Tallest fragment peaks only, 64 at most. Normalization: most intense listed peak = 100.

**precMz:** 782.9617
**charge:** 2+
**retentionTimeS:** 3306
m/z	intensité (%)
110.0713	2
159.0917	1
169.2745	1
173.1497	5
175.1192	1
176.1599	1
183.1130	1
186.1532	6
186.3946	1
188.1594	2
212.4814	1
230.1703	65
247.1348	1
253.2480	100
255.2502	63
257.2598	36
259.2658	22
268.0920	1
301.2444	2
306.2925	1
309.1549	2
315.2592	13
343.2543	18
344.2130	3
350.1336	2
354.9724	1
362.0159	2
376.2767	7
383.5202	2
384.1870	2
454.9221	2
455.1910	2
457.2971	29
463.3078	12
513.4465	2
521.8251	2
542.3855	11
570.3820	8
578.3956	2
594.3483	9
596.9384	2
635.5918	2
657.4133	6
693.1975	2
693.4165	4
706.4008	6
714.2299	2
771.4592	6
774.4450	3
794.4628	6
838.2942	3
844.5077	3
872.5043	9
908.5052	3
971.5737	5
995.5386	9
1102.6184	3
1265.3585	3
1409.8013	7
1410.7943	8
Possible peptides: {"(tmt)-LNISNTVMSK(tmt)": 0.99}
Monoisotopic mass: 1563.9060 Da; Taxon: Pisum sativum; Observed mass: 1563.909 Da; Order not fixed by the main ion series: none
Explained peaks: 230.1703 (tag ion), 457.2971 (b2), 343.2543 (b1), 315.2592 (a1), 463.3078 (y2), 542.3855 (a3), 594.3483 (y3), 872.5043 (b6), 995.5386 (y7), 570.3820 (b3), 376.2767 (y1), 771.4592 (b5), 657.4133 (b4), 794.4628 (y5), 971.5737 (b7), 693.4165 (y4), 774.4450 (p-NH3++), 1102.6184 (b8), 844.5077 (a6), 908.5052 (y6)

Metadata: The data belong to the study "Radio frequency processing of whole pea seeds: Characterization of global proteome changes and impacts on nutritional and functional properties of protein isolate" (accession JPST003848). Sample source (organism): Lathyrus oleraceus subsp. oleraceus. Yellow pea seeds were treated with radio frequency processing and the protein isolate was analysed by TMT-labelled global proteomics. Runs are fractions of two TMT plexes; the mixed conditions are labelled within each run. Sample conditions: material: seed protein isolate. Enzyme: trypsin. Instrument = Q Exactive.